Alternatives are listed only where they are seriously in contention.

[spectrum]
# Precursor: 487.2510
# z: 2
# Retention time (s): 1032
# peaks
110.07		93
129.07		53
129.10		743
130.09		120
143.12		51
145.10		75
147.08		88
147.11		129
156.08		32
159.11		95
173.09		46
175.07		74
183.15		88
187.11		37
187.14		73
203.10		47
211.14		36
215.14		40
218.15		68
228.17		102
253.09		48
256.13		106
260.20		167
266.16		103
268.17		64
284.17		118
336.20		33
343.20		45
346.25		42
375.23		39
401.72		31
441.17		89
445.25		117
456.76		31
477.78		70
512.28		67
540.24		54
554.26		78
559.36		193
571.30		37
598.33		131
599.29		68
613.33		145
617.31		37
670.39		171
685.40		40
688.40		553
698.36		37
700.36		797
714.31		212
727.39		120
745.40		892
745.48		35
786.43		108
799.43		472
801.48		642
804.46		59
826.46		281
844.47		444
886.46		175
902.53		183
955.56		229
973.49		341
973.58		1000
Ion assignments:
y1 +K	147.11
y2 +L	260.20
y3 +D	375.23
y4 +H	512.28
y5 +T	613.33
y6 +S	700.36
y7 +V	799.43
y8 +S	886.46
b2 +SS	175.07
b7	714.31
y1-H2O	129.10
y1-NH3	130.09
b3-H2O	256.13
a2	147.08
parent	973.49
internal-STHD	441.17
immonium H	110.07
Likeliest peptide: SSVSTHDLK (very high)
Matched intensity: 36% | Bond coverage: 8 of 8 | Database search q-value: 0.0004 | Source protein: Tyrosine-protein kinase JAK1 (JAK1, P23458) | Measured neutral mass: 972.487 Da
Likely co-fragmented peptide: KVFGGTVHK, charge 2, m/z 486.79; its peaks: b2 228.17, y2 284.17, y6 598.33, y7 745.40, b8 826.46, y8 844.47

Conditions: Species: Homo sapiens. Sample details: material: primary tumor tissue (colon); clinical group: colorectal adenocarcinoma; extract: HLA class I peptides (W6/32 immunoprecipitation). Prep note: protease digestion skipped. The instrument in this experiment was Orbitrap Ascend.